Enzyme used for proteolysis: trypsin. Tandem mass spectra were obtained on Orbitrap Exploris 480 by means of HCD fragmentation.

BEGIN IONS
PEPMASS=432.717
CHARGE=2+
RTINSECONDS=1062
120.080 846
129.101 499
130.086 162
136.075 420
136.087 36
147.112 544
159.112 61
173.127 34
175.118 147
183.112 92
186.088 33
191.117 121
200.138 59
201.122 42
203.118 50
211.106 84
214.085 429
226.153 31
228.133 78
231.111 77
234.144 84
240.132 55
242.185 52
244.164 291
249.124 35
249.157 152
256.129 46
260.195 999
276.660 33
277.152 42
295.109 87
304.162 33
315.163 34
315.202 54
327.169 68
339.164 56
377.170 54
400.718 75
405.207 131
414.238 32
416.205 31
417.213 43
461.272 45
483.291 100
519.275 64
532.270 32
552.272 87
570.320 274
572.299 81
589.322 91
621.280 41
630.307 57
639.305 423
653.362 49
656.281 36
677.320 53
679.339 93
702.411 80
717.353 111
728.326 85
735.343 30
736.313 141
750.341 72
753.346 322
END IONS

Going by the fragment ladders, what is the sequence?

Precursor m/z 432.717 at 2+ works out to 863.419 Da neutral mass.

y ladder from the C-terminus, baseline water + proton = 19.018:
y1 147.112: +128.094 = K
y2 244.164: +97.052 = P
y3 315.202: +71.038 = A
y5 483.291: +168.089 = possibly A + P (order not shown)
y6 570.320: +87.029 = S
y7 717.353: +147.033 = M(+15.99)
Mass difference, last y ion to MH+: 147.07 = F

Putting the steps together: FM(+15.99)S[gap 168.089]APK. This is not a full sequence.

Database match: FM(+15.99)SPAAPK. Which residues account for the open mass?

- PA: calculated 168.090, observed 168.089
Whole peptide: calculated 863.421 Da, measured 863.419.

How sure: 99%
Fragment annotation:
imm(F)	120.080
y1-H2O	129.101
y1-NH3	130.086
y1	147.112
y2-H2O	226.153
b2-CH4SO	231.111
internal-PAA	240.132
y2	244.164
internal-SPA	256.129
y6-H2O²⁺	276.660
y6-NH3²⁺	277.152
b2	295.109
y3	315.202
p-CH4SO²⁺	400.718
y5	483.291
y6	570.320
y7-CH4SO	653.362
y7	717.353